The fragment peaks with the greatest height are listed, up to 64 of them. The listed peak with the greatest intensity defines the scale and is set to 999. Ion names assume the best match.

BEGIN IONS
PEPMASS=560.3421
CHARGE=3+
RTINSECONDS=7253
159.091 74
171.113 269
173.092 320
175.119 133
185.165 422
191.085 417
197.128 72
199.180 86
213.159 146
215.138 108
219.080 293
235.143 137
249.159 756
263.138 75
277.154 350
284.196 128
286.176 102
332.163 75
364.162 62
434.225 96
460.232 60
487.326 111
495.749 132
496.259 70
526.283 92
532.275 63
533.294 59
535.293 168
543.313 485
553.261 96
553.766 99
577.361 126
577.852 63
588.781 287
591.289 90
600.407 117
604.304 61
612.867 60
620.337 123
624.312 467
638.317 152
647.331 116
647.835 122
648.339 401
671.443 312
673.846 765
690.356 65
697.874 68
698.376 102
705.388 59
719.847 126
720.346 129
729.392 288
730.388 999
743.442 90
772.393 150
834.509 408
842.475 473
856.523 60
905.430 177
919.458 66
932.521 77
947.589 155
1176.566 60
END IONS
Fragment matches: 175.119 [y1] | 743.442 [y6] | 856.523 [y7] | 612.867 [y11^2+] | 213.159 [b2] | 185.165 [a2]
Candidate: LVEIAPSLILTPEKR
How sure: 90%
Chemical formula: C77H135N19O22
Monoisotopic mass: 1678.0029 Da
Mass error: +0.9 ppm
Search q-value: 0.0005
Source protein: Pyruvate carboxylase n-terminal domain (pycB, O67483)
Residues: 237-251
Taxon: Aquifex aeolicus
Observed mass: 1678.004 Da
Order not shown by the fragments: L1-V2, E3-I4, A5-L8, L10-K14

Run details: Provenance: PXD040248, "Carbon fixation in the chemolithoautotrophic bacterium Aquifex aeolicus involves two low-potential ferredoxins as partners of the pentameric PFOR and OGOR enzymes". Sample origin: Aquifex aeolicus. The proteins were cleaved with trypsin. Fragmentation: HCD; instrument: Q Exactive.